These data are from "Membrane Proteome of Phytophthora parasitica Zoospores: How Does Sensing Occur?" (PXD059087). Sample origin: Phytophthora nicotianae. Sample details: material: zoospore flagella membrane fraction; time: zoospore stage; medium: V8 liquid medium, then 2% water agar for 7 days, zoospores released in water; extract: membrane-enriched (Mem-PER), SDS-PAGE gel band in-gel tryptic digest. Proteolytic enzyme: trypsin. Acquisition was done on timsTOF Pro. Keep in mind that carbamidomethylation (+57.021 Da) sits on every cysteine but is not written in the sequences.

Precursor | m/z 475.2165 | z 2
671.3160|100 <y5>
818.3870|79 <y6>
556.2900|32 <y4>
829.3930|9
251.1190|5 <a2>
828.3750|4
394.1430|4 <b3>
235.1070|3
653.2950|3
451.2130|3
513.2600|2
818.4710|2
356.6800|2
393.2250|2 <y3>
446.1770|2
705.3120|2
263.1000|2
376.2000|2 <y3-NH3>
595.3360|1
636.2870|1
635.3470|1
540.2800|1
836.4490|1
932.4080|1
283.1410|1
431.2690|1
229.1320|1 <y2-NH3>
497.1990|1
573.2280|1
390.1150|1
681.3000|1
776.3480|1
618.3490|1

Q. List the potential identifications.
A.
#1 MFDYFAR: firm

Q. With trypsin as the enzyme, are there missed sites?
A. None present.